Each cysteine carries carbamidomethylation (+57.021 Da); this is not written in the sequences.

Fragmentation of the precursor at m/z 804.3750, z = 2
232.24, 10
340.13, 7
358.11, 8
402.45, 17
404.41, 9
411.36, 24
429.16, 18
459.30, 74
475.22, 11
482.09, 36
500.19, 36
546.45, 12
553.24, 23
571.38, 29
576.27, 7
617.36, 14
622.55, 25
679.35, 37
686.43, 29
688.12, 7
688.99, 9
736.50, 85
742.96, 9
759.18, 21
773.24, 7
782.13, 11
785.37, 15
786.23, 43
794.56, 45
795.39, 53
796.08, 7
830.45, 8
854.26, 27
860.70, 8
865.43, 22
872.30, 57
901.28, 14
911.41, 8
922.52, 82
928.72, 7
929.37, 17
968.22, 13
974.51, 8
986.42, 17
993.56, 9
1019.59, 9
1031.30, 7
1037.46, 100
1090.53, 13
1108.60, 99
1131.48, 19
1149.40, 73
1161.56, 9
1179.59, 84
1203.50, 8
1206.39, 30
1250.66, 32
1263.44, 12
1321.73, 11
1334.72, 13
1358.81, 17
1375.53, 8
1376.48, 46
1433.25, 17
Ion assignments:
- y2, 232.24
- b5-H2O, 340.13
- b5, 358.11
- y4, 402.45
- b6-H2O, 411.36
- b6, 429.16
- y5, 459.30
- b7, 500.19
- b8-H2O, 553.24
- b8, 571.38
- y6, 622.55
- y7, 679.35
- b9, 686.43
- y16-H2O 2+, 688.12
- y8, 736.50
- p-H2O 2+, 795.39
- b11-H2O, 854.26
- y9, 865.43
- b11, 872.30
- b12-H2O, 911.41
- y10, 922.52
- b12, 929.37
- b13, 986.42
- y11, 1037.46
- y12-H2O, 1090.53
- y12, 1108.60
- b14-H2O, 1131.48
- b14, 1149.40
- y13-H2O, 1161.56
- y13, 1179.59
- b15, 1206.39
- y14, 1250.66
- b16, 1263.44
- y15, 1321.73
- y16-NH3, 1375.53
- b17, 1376.48
Proposed sequence: SGAAAAAADGEGGYGGLGR
Estimated confidence: 99%
Modified residues: none
Formula: C65H102N22O26
Mass error: +1.2 ppm
Cleavages seen: 14 of 18
Neutral mass: 1606.735 Da
Specificity: one end was not made by the enzyme

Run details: Sample from Trichonephila clavipes. The sample: material: dragline silk. Proteins were proteolysed with trypsin. Instrument = LTQ Orbitrap. Expect fragment mass errors of up to 0.5 m/z.